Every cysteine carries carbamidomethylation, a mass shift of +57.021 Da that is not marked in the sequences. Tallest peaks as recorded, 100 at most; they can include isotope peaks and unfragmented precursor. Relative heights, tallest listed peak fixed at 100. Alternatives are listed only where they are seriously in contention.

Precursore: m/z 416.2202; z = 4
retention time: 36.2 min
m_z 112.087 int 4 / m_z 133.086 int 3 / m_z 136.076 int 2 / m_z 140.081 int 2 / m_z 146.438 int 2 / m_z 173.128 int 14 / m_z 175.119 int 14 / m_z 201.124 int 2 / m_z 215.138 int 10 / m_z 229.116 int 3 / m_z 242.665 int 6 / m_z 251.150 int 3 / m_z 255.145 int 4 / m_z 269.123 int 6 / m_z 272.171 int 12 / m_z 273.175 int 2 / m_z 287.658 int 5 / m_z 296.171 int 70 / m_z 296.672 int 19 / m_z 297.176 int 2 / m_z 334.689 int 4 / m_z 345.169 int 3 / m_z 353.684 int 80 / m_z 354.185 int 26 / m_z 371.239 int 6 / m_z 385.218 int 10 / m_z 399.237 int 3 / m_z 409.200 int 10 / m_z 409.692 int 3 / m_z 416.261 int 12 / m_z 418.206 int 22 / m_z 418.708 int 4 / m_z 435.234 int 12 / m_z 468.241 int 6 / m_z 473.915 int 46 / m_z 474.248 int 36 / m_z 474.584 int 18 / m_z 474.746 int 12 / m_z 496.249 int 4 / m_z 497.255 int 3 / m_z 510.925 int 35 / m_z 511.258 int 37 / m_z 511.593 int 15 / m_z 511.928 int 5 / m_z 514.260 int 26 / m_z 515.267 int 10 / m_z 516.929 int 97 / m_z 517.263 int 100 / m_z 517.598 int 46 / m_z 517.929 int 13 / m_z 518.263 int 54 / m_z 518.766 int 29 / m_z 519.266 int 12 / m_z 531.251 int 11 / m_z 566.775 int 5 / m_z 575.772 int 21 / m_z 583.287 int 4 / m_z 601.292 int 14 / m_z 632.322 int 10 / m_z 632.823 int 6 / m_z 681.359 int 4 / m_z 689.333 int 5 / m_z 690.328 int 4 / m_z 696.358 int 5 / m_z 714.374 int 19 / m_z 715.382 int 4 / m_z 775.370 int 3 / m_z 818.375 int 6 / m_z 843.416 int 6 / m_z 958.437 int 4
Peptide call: IQ[Deamidated]RKVNSEPSSPYR - 0.80; or IQRKVN[Deamidated]SEPSSPYR - 0.10; or IQ[Deamidated]RKVNSEPSSYPR - 0.05
Source protein: Transcription factor E2F7 (E2F7, Q96AV8)
Identified fragments under the best match: 112.087 is imm(R-NH3); 136.076 is imm(Y); 175.119 is y1; 215.138 is a2; 345.169 is y6-NH3 2+; 353.684 is y6 2+; 354.185 is y6 2+ M+1; 371.239 is a3; 399.237 is b3; 409.200 is y7-H2O 2+; 409.692 is y7-NH3 2+; 418.206 is y7 2+; 418.708 is y7 2+ M+1; 435.234 is y3; 473.915 is y12 3+; 474.248 is y12 3+ M+1; 474.584 is y12 3+ M+2; 516.929 is y13 3+; 517.263 is y13 3+ M+1; 517.598 is y13 3+ M+2; 517.929 is y13 3+ M+3; 632.322 is y11 2+; 632.823 is y11 2+ M+1; 689.333 is y6-NH3; 818.375 is y7-NH3

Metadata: The sample material stems from Homo sapiens. Digested with trypsin. Fragmentation mode: HCD.